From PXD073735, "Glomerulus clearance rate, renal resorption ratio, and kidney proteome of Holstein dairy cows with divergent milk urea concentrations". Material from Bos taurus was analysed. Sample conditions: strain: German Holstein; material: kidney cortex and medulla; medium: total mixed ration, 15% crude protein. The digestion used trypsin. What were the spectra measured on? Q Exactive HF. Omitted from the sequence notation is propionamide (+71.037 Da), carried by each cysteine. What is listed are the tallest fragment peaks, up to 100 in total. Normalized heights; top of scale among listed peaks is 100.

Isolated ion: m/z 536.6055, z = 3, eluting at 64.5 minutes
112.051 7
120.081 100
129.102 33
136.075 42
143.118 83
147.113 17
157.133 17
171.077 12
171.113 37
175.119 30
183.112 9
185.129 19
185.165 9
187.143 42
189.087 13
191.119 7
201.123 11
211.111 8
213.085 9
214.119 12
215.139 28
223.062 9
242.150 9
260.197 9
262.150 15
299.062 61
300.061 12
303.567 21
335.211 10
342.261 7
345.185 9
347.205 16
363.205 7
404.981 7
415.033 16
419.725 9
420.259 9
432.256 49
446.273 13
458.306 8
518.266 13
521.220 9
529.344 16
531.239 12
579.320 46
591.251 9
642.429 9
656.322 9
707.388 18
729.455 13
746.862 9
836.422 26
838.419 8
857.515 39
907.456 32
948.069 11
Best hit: GITSENVAEQFGISR, probability 0.99
PTMs: none
Chemical formula: C68H110N20O25
Precursor error: -0.3 ppm
Bonds covered: 8 of 14
Order not shown by the fragments: G1-I2, T3-V7, G12-I13
Peak identities:
* 120.081 = imm. F
* 143.118 = a2
* 432.256 = y4
* 579.320 = y5
* 171.113 = b2
* 907.456 = y8
* 175.119 = y1
* 836.422 = y7
* 707.388 = y6
* 262.150 = y2
* 345.185 = y6-H2O 2+